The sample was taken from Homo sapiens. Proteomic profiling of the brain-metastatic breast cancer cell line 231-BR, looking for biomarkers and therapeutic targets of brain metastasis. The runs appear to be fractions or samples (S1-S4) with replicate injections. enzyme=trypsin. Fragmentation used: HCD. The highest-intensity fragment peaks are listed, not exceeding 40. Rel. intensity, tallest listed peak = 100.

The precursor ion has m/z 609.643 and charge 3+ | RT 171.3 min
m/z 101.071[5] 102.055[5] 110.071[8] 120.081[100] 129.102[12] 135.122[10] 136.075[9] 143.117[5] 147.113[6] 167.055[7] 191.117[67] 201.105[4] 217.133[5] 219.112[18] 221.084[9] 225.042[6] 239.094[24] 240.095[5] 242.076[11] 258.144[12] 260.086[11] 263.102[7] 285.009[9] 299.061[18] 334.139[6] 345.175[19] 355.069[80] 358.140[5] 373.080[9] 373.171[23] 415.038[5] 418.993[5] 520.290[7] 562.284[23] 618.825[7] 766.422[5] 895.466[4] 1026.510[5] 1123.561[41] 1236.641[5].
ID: AFDSGIIPMEFVNKMK
Conf.: very high
Modified residues: none | Theoretical neutral mass: 1825.9107 Da | Explained intensity: 61% | Protein match: ATP-citrate synthase (ACLY, P53396) | Species: Homo sapiens | Stretches of unproven order: A1-F2, S4-I6, F11-V12, N13-M15
Explained peaks:
- 120.081: imm F
- 191.117: a2
- 1123.561: y9
- 373.171: int(DSGI)
- 562.284: y9^2+
- 219.112: b2
- 129.102: y1-H2O
- 258.144: int(SGI)
- 242.076: int(DSG-H2O)
- 260.086: int(DSG)
- 263.102: int(FD)
- 520.290: y4
- 618.825: y10^2+
- 334.139: b3
- 147.113: y1
- 1026.510: y8
- 766.422: y6
- 102.055: imm E
- 358.140: int(PME)
- 1236.641: y10
- 895.466: y7